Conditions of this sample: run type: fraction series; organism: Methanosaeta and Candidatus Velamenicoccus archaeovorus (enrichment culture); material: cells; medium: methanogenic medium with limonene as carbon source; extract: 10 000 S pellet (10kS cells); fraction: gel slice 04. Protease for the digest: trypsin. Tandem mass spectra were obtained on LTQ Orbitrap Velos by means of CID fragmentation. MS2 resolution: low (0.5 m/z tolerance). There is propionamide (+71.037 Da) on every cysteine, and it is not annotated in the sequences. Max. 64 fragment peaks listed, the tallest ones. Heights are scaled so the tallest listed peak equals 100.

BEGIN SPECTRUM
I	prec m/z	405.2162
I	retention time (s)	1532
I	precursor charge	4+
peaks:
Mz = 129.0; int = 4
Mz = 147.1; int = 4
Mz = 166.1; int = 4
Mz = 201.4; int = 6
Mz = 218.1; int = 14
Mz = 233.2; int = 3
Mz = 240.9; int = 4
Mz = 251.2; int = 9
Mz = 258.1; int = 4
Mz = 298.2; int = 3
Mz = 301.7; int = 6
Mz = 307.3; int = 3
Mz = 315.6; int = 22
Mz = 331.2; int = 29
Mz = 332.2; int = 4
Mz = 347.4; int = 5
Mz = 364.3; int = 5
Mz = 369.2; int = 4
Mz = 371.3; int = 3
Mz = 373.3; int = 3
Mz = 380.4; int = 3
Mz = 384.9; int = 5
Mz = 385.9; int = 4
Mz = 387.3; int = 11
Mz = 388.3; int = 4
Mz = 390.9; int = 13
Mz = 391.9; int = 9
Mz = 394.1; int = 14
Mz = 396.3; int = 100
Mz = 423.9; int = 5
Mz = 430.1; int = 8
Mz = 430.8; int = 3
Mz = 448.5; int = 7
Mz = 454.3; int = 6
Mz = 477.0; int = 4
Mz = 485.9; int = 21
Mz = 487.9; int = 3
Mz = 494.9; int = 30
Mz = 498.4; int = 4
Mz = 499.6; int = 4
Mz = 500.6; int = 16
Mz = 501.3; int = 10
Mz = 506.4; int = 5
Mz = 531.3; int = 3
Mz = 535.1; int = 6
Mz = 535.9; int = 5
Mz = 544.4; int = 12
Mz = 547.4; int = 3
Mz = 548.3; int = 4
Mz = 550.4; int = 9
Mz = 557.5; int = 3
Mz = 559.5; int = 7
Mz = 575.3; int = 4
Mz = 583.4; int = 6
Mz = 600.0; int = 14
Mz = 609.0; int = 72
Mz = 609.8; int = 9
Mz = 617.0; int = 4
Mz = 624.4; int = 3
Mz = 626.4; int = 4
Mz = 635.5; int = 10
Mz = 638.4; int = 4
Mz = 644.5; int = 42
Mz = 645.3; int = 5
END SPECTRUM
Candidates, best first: {"TRQDEEKISEALAK": 0.99}
Modified residues: none
Chemical formula: C67H116N20O26
Monoisotopic mass: 1616.8370 Da
Precursor error: -0.8 ppm
Intensity explained: 42%
Order taken from the database: T1-R2, Q3-D4, E6-S9
Annotation: 147.1 (y1), 218.1 (y2), 251.2 (b4 2+), 258.1 (b2), 315.6 (b5 2+), 331.2 (y3), 430.1 (b11 3+ or y8 2+), 494.9 (y9 2+), 501.3 (b4), 531.3 (y5), 544.4 (b9 2+), 550.4 (y10-H2O 2+), 609.0 (b10 2+), 635.5 (b11-H2O 2+), 644.5 (b11 2+)